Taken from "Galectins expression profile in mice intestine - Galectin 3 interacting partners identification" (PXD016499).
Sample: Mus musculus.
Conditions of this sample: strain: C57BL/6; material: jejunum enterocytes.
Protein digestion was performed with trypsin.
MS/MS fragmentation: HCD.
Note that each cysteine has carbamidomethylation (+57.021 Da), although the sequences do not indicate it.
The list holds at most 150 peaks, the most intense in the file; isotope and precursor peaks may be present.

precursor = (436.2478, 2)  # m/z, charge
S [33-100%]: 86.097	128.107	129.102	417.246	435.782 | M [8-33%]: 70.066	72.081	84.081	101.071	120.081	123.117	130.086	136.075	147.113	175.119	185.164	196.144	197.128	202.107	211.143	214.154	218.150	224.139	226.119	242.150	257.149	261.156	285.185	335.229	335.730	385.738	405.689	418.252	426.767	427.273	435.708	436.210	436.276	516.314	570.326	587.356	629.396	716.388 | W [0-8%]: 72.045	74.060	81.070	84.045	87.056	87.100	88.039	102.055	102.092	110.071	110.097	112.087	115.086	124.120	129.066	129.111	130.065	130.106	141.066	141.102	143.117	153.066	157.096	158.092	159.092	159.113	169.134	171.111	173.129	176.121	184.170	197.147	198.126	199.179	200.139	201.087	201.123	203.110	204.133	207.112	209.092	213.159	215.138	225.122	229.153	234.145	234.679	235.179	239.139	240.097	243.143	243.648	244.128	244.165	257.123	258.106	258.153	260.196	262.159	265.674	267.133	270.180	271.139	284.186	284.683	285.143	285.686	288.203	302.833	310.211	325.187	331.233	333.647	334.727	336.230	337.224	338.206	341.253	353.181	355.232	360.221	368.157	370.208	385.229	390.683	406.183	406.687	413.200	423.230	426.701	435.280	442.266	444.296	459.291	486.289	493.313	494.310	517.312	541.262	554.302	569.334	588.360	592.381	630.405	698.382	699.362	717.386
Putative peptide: [+42.0106]-LEQQLAK, probability 0.70
Fragment matches: 84.045: imm(E-H2O) | 84.081: imm(K-NH3) | 86.097: imm(L/I) | 87.100: imm(L/I) 13C | 101.071: imm(Q) | 102.055: imm(E) | 128.107: a1 | 129.102: y1-H2O | 129.111: a1 13C | 130.086: y1-NH3 | 147.113: y1 | 200.139: y2-H2O | 201.123: y2-NH3 | 218.150: y2 | 257.149: a2 | 258.153: a2 13C | 267.133: b2-H2O | 285.143: b2 | 331.233: y3 | 370.208: QQL internal | 413.200: b3 | 442.266: y4-NH3 | 459.291: y4 | 541.262: b4 | 570.326: y5-NH3 | 587.356: y5 | 588.360: y5 13C | 698.382: y6-H2O | 699.362: y6-NH3 | 716.388: y6 | 717.386: y6 13C